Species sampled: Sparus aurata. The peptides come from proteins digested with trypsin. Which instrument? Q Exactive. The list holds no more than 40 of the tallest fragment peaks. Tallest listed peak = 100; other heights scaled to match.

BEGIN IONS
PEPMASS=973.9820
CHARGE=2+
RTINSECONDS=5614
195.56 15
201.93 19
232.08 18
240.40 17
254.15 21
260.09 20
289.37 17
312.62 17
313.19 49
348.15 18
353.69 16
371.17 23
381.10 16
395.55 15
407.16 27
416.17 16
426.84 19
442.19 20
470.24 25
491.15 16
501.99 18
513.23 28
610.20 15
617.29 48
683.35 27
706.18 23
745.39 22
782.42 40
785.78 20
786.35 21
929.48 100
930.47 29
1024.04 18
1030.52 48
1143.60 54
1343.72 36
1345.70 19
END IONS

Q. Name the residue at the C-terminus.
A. Residue: glutamate (E).

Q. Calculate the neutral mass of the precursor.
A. 1945.949 Da, where the mass equals 2 times (m/z − 1.00728).

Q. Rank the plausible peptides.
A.
- SGDAC(+57.02)ITVLTPSKPLC(+57.02)VE	confident, 99%

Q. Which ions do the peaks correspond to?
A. 407.16: y3, 617.29: y5, 745.39: y6, 929.48: y8, 1030.52: y9, 1143.60: y10, 1343.72: y12, 930.47: y17++, 260.09: b3, 491.15: b5, 786.35: b8-H2O, 232.08: int(AC(+57.02)), 313.19: int(PSK), 371.17: int(PLC(+57.02)), 470.24: int(PLC(+57.02)V), 683.35: int(PSKPLC(+57.02))

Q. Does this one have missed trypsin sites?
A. No missed cleavages.

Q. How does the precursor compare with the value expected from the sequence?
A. The error is +0.3 ppm relative to the theoretical m/z of 973.9817.